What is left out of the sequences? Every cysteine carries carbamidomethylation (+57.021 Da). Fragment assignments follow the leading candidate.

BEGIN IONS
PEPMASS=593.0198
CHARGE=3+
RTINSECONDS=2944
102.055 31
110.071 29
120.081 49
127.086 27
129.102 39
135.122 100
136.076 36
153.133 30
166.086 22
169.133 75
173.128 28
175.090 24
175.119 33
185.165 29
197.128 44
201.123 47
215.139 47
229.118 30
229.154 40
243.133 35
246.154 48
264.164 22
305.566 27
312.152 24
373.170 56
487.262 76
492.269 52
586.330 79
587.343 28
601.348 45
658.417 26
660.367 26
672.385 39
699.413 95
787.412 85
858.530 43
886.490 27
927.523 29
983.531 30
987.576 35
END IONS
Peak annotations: immonium E (102.055); y1-H2O (135.122); y1 (153.133); b2-NH3 (246.154); y2-H2O (264.164); precursor-NH3^3 (587.343); y5 (658.417); b6-NH3 (660.367); y12-H2O^2 (699.413); y7 (858.530); y8 (987.576)
Top hit: QK[Label:13C(6)]VDSLLESLEK[Label:13C(6)]IEK[Label:13C(6)] - 0.90
PTMs: a heavy SILAC label on K2, a heavy SILAC label on K12 and a heavy SILAC label on K15; Error: -0.2 ppm; Taxon: Mus musculus; Precursor neutral mass: 1776.038 Da

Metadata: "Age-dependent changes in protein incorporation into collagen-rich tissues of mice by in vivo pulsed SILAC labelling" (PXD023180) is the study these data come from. The sample was obtained from Mus musculus. The sample: treatment: pulsed SILAC heavy lysine diet. Protease for the digest: trypsin. Fragmentation technique: HCD.